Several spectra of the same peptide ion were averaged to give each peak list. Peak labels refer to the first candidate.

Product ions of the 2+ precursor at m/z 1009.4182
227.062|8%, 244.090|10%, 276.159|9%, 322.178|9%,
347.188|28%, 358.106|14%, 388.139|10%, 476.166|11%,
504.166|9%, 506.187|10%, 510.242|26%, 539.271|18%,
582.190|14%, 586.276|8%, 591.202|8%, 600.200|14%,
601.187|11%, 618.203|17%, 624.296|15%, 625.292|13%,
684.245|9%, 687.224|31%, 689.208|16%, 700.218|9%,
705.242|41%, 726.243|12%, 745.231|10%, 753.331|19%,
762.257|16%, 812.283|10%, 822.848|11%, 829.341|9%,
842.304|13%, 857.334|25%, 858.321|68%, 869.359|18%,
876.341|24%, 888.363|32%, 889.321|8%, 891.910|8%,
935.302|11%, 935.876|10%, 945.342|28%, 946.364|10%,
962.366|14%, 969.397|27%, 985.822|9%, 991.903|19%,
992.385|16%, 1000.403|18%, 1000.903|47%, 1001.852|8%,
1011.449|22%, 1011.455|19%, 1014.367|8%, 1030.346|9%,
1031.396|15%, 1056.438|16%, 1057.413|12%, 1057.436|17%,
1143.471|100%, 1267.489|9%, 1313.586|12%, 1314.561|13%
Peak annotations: 227.062 = b2-NH3, 244.090 = b2, 276.159 = y2, 347.188 = y3, 358.106 = b3-NH3, 388.139 = int(ENSG), 504.166 = b4, 510.242 = y4, 600.200 = b5-H2O, 601.187 = b5-NH3, 618.203 = b5, 624.296 = y5, 687.224 = b6-H2O, 705.242 = b6, 745.231 = b7-NH3, 753.331 = y6, 762.257 = b7, 857.334 = b8-H2O, 858.321 = b8-NH3, 935.876 = y17-H2O^2, 945.342 = b9-NH3, 962.366 = b9, 969.397 = y8, 1000.403 = precursor-H2O^2, 1000.903 = precursor-NH3^2, 1031.396 = b10-H2O, 1056.438 = y9, 1057.436 = y9 isotope, 1143.471 = y10, 1313.586 = y12
Candidate peptides:
1. ENMENSGISSTDENYAEK	99%
Formula: C80H124N22O37S; Calculated mass: 2016.8218 Da; Share of listed intensity explained: 61%; Residues the ladder does not order: E1-N2, M3-E4, T11-D12, E17-K18

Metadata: The material is from Zea mays. Which fragmentation method? CID.